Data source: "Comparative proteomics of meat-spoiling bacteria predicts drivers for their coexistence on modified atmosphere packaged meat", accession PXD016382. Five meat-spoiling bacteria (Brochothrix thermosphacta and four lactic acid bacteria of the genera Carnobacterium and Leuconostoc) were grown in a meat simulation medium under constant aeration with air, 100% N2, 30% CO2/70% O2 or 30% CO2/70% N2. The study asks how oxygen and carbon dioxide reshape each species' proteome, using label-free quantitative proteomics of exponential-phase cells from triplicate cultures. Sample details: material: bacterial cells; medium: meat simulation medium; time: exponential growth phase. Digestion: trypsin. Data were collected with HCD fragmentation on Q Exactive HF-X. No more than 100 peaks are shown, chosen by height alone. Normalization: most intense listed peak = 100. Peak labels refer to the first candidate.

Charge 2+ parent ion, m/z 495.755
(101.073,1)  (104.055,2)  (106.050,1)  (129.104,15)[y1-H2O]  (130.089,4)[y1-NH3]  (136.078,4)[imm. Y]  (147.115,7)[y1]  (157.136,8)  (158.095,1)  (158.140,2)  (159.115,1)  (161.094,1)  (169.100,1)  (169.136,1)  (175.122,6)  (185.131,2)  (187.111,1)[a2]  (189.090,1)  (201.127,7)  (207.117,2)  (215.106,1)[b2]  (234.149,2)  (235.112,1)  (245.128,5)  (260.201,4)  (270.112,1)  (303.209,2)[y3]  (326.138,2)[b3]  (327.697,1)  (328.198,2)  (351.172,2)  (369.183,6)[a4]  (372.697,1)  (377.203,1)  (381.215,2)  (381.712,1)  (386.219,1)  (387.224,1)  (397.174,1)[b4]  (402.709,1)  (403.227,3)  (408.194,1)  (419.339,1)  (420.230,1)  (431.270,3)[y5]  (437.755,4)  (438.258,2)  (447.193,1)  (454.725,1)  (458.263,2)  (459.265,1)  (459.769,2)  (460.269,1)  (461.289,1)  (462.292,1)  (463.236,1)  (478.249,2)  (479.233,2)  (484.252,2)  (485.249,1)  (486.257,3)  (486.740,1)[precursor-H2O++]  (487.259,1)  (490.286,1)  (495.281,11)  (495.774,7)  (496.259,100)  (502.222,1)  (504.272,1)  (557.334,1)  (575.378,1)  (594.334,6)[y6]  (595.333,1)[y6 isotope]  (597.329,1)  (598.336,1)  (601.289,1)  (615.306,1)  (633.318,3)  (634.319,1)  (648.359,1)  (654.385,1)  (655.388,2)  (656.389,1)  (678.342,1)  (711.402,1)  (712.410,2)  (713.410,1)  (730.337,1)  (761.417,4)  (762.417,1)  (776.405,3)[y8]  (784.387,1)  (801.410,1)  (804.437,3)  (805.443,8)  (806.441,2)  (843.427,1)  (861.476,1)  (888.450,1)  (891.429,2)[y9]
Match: VDE(-h2o)AYGAGVK - probable
Elemental formula: C44H67N11O15; Matched intensity: 18%; Order not fixed by the main ion series: G6-A7, G8-V9